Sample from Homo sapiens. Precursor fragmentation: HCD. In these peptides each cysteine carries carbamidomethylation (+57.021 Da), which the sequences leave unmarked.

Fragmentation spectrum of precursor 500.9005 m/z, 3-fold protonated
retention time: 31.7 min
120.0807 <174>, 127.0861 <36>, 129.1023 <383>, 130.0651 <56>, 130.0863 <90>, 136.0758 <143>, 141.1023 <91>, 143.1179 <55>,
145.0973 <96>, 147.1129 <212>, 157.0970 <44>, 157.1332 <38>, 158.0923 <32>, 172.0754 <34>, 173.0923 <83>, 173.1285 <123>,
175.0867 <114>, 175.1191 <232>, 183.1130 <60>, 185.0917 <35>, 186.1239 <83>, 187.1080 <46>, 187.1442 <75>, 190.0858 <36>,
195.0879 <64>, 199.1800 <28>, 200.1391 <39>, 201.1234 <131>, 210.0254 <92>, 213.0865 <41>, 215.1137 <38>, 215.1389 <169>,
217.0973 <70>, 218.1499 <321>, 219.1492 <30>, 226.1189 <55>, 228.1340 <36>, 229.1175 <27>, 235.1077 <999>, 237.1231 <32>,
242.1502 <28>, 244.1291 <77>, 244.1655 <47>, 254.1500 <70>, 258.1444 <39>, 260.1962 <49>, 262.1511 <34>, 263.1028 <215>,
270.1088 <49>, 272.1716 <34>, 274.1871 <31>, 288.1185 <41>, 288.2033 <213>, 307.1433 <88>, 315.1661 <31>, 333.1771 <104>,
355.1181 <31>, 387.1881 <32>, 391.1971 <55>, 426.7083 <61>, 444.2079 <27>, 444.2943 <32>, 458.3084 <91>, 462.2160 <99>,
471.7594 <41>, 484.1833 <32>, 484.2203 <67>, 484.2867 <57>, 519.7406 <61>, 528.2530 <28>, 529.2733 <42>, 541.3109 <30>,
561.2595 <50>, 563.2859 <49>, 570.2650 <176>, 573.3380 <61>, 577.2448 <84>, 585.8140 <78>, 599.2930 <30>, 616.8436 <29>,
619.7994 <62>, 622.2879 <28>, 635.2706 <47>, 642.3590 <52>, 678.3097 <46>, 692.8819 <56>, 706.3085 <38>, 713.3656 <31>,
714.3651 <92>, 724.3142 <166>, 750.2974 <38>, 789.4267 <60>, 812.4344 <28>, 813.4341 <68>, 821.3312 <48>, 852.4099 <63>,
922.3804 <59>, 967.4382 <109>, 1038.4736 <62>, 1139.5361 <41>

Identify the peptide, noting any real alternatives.
DFVTADKFDEN[+0.9840]AK, probability 0.99

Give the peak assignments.
immonium F 120.0807, y1-H2O 129.1023, y1-NH3 130.0863, internal TA-CO 145.0973, y1 147.1129, internal TA 173.0923, y2-H2O 200.1391, y2-NH3 201.1234, y2 218.1499, a2 235.1077, internal DK 244.1291, b2 263.1028, internal TAD-H2O 270.1088, internal TAD 288.1185, y3-H2O 315.1661, y3 333.1771, internal VTAD 387.1881, internal DKF 391.1971, y7 2+ 426.7083, y4-H2O 444.2079, y4 462.2160, y8 2+ 484.2203, y9 2+ 519.7406, y10-H2O 2+ 561.2595, y10 2+ 570.2650, y5 577.2448, y11 2+ 619.7994, y6-H2O 706.3085, y6 724.3142, y7 852.4099, y8 967.4382, y9 1038.4736

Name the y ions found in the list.
y1, y2, y3, y4, y5, y6, y7, y8, y9, y10 and y11.

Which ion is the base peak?
The signal at m/z 235.1077 is annotated a2: the first 2 residues (DF), charge 1+, minus CO.

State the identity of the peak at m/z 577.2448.
At m/z 577.2448: y5, corresponding to the last 5 residues (DENAK), charge 1+.

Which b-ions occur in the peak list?
b2.